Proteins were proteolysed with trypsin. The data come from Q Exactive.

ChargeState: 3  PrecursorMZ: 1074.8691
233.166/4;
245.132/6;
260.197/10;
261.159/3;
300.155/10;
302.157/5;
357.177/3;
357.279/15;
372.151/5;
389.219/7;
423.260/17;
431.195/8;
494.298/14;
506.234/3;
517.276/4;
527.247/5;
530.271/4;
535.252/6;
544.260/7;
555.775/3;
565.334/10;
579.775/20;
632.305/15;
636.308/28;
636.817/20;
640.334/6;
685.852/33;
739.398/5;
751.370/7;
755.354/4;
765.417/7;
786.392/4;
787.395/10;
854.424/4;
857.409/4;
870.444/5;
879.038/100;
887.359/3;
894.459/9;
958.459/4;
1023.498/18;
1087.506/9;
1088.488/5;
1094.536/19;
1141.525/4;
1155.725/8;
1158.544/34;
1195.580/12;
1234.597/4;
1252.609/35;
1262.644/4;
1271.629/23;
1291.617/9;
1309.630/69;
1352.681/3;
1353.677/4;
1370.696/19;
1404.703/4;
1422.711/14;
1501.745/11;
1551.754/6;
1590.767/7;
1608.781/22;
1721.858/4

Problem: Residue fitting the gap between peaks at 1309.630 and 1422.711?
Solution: The gap amounts to 113.081; the matching residue is leucine or isoleucine (L/I) at residue mass 113.084.

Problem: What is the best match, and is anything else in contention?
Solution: LFQQDPQTEAIVMIGEIGGTAEEEAAAYIK (0.99)

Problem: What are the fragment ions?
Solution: 260.197 [y2]; 423.260 [y3]; 494.298 [y4]; 565.334 [y5]; 765.417 [y7]; 894.459 [y8]; 1023.498 [y9]; 1094.536 [y10]; 1195.580 [y11]; 1252.609 [y12]; 1309.630 [y13]; 1422.711 [y14]; 1551.754 [y15]; 1608.781 [y16]; 1721.858 [y17]; 1353.677 [y26++]; 261.159 [b2]; 389.219 [b3]; 517.276 [b4]; 632.305 [b5]; 857.409 [b7]; 958.459 [b8]; 1087.506 [b9]; 1158.544 [b10]; 1271.629 [b11]; 1370.696 [b12]; 1501.745 [b13]; 1234.597 [y12-H2O]; 1291.617 [y13-H2O]; 1404.703 [y14-H2O]; 1590.767 [y16-H2O]; 1141.525 [b10-NH3]; 1352.681 [b12-H2O]; 233.166 [a2]; 245.132 [int MI]; 300.155 [int IGE]; 302.157 [int MIG]; 357.177 [int GEIG]; 372.151 [int QQD]; 431.195 [int MIGE]; 527.247 [int PQTEA]; 640.334 [int PQTEAI]

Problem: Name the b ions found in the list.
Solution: b2, b3, b4, b5, b7, b8, b9, b10, b11, b12 and b13.

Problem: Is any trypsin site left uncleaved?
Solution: The peptide contains none.

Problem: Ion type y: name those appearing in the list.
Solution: y2, y3, y4, y5, y7, y8, y9, y10, y11, y12, y13, y14, y15, y16, y17 and y26.